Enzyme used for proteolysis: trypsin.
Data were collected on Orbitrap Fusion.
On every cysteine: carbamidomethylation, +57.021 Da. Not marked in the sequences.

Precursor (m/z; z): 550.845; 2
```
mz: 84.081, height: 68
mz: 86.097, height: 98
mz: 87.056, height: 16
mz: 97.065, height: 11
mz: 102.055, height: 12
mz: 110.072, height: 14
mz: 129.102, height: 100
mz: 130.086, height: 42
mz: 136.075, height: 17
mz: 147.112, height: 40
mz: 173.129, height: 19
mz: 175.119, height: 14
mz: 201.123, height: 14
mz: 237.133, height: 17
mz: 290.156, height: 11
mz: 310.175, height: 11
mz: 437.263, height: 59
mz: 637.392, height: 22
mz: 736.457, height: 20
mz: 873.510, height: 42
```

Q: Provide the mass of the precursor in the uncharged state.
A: M = (m/z − 1.00728) × 2 = 1099.675 Da.

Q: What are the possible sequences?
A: KVHVILTYK, 99%

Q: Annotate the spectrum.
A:
147.112: y1
310.175: y2
637.392: y5
736.457: y6
873.510: y7
437.263: y7^2+
129.102: y1-H2O
130.086: y1-NH3
237.133: int. VH
84.081: K-NH3 immonium
86.097: L/I immonium
110.072: H immonium
136.075: Y immonium

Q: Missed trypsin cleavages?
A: The count is 1, after K1.

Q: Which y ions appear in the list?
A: y1, y2, y5, y6 and y7.

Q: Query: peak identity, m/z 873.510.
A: At m/z 873.510: y7, corresponding to the last 7 residues (HVILTYK), charge 1+.

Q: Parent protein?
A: Calreticulin (Q9STD3), residues 146 to 154.